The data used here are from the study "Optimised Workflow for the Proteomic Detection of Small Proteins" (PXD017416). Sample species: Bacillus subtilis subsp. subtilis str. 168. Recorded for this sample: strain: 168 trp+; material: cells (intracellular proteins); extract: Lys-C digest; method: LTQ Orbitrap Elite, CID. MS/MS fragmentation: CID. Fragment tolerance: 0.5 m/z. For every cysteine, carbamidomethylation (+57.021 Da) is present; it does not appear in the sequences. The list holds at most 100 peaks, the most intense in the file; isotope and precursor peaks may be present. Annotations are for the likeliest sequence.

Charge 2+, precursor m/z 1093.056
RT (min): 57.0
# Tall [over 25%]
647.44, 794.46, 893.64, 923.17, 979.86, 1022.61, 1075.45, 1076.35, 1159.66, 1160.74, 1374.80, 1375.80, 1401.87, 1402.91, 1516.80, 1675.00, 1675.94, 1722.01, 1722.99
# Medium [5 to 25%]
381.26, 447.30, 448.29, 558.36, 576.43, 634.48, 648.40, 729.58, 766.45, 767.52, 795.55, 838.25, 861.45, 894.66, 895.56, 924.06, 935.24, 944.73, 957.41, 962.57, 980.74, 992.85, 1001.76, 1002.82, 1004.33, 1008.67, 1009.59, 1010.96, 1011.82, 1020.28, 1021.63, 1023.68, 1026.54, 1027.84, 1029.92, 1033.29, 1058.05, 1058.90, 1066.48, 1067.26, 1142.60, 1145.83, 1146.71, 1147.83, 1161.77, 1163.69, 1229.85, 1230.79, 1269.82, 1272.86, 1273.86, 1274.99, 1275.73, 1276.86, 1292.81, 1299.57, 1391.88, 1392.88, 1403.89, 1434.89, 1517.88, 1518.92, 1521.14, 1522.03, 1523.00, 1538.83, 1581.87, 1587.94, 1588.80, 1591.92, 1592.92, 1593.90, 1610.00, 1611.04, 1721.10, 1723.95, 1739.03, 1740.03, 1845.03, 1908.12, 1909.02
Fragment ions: y6 at 794.46, b13-NH3 at 1374.80, y17(2+) at 979.86, y9 at 1159.66, b16-NH3 at 1722.01, y16(2+) at 923.17, y14 at 1675.00, b13-NH3 13C at 1375.80, y8 at 1022.61, y12 at 1516.80, y9 13C at 1160.74, b16-NH3 13C at 1722.99, y11 at 1401.87, y7 at 893.64, y5 at 647.44, y11 13C at 1402.91, y14 13C at 1675.94, y6 13C at 795.55, b12-NH3 at 1275.73, b11-NH3 at 1146.71, y8 13C at 1023.68, y14(2+) at 838.25, y10 at 1272.86, y4 at 576.43, y3 at 447.30, y12 13C at 1517.88, b12-NH3 13C at 1276.86, y13 at 1587.94, b11-NH3 13C at 1147.83, b13 at 1391.88, b15-NH3 at 1592.92, b14 at 1538.83, y13 13C at 1588.80, y5 13C at 648.40, b18(2+) or y18-H2O(2+) at 1020.28, b10-H2O at 1008.67, b13 13C at 1392.88, b17-NH3 13C at 1909.02, b15 at 1610.00, b17-NH3 at 1908.12, y16 at 1845.03, b16 at 1739.03, b8-H2O at 766.45, y4-H2O at 558.36, b12 at 1292.81, b4-NH3 at 381.26, b16 13C at 1740.03, b10 at 1026.54, b15-H2O at 1591.92, y9-NH3 at 1142.60, b11 at 1163.69, b15 13C at 1611.04
Suggested sequence: QVLGLSADELHEVFAEWNK 0.90
PTMs: none | Bonds covered: 14 of 18 | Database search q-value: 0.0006 | Source protein: 6-phosphogluconate dehydrogenase, NADP(+)-dependent, decarboxylating (gndA, P80859) | Protein's organism: Bacillus subtilis | Order taken from the database: Q1-V2, G4-L5, W17-K19